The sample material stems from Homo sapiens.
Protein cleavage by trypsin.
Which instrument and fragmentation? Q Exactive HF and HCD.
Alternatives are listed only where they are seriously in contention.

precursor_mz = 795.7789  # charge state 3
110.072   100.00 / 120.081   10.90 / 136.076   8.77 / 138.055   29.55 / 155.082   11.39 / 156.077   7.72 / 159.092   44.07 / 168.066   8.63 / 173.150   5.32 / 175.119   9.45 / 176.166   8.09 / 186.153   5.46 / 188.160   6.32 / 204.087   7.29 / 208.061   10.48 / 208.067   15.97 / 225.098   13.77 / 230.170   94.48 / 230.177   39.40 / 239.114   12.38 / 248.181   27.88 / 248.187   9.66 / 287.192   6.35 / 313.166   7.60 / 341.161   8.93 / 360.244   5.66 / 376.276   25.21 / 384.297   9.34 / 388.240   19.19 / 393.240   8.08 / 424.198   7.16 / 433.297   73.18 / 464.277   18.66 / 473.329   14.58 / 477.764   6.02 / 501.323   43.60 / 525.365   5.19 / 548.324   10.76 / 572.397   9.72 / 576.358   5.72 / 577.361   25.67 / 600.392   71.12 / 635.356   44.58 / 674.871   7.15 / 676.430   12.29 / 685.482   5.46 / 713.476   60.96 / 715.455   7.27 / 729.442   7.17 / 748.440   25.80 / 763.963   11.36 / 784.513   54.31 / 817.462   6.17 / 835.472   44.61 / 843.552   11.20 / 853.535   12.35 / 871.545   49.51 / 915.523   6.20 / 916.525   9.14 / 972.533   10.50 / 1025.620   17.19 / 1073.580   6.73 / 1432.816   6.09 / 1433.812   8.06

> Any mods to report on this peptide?
Yes, the peptide bears a TMT 6/10/11-plex tag on the N-terminus and a TMT 6/10/11-plex tag on K19.

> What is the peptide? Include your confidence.
[+229.1629]-GTIVLASPGWTTHSISDGK[+229.1629], probability 0.99

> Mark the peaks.
376.276 -> y1, 433.297 -> y2, 548.324 -> y3, 635.356 -> y4, 748.440 -> y5, 835.472 -> y6, 972.533 -> y7, 1073.580 -> y8, 287.192 -> b1, 388.240 -> b2, 501.323 -> b3, 600.392 -> b4, 713.476 -> b5, 784.513 -> b6, 871.545 -> b7, 1025.620 -> b9, 817.462 -> y6-H2O, 477.764 -> y7-H2O(2+), 853.535 -> b7-H2O, 360.244 -> a2, 473.329 -> a3, 572.397 -> a4, 685.482 -> a5, 843.552 -> a7, 155.082 -> PG internal, 225.098 -> HS internal, 239.114 -> TH internal, 341.161 -> PGW internal, 110.072 -> imm. H, 159.092 -> imm. W, 230.170 -> whole tag

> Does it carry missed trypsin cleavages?
Missed sites: 0.

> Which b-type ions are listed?
b1, b2, b3, b4, b5, b6, b7 and b9.